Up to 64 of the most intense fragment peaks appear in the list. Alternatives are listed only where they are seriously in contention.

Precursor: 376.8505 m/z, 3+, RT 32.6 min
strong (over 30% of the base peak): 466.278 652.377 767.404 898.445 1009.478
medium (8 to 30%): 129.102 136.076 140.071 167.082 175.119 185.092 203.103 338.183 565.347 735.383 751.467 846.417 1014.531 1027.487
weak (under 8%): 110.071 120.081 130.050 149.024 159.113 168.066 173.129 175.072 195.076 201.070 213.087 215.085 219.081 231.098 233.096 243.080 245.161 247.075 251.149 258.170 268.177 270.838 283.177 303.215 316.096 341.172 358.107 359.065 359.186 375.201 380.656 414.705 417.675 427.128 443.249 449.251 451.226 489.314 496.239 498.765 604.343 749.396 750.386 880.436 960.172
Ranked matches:
1. TEMDSVKRY (confidence 99%)
Modified residues: none; Molecular formula: C47H77N13O17S; Precursor mass error: +1.4 ppm; Share of listed intensity explained: 62%; Backbone bonds with an ion: 7 of 8; Protein: Epiplakin (EPPK1, P58107); Protein's organism: Homo sapiens; Measured neutral mass: 1127.530 Da
Identified fragments: 136.076 immonium Y | 203.103 a2 | 213.087 b2-H2O | 219.081 MD-CO internal | 231.098 b2 | 247.075 MD internal | 283.177 y4 2+ | 338.183 y2 | 375.201 y6-H2O 2+ | 449.251 y3-NH3 | 466.278 y3 | 565.347 y4 | 652.377 y5 | 749.396 y6-H2O | 767.404 y6 | 880.436 y7-H2O | 898.445 y7 | 1009.478 y8-H2O | 1027.487 y8

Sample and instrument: This one is from Homo sapiens. Sample conditions: material: primary tumor tissue (colon); clinical group: colorectal adenocarcinoma; extract: HLA class I peptides (W6/32 immunoprecipitation). Take into account that no protease digestion was applied to these peptides. Instrument of acquisition: Orbitrap Ascend.